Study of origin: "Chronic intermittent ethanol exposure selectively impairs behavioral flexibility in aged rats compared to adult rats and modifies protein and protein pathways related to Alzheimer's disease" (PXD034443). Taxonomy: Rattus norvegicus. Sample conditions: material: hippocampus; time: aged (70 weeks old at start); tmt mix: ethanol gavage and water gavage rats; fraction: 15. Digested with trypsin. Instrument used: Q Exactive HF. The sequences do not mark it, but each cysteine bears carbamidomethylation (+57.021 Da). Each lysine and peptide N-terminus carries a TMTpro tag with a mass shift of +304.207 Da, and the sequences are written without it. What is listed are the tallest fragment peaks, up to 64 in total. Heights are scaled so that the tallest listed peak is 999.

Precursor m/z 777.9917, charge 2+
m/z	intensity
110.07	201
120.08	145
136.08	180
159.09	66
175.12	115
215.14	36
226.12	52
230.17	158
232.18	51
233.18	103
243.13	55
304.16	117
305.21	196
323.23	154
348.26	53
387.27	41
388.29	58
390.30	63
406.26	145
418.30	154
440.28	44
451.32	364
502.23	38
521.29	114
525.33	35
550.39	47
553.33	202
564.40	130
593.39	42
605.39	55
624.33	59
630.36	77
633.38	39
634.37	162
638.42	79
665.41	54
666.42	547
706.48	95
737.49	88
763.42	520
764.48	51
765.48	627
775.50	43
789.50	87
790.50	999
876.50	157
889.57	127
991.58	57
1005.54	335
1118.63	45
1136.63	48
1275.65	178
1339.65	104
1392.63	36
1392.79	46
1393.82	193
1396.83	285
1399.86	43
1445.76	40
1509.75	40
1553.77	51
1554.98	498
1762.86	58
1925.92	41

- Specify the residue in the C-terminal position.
  K (lysine).

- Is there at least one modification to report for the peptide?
  None to report.

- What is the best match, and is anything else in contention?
  TFLVPEIK, probability 0.99

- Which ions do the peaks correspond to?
  120.08 = imm(F), 305.21 = whole tag, 406.26 = b1+, 451.32 = y1+, 525.33 = a2+, 553.33 = b2+, 564.40 = y2+, 638.42 = a3+, 666.42 = b3+, 737.49 = a4+, 765.48 = b4+, 790.50 = y4+, 889.57 = y5+, 991.58 = b6+, 1554.98 = prec+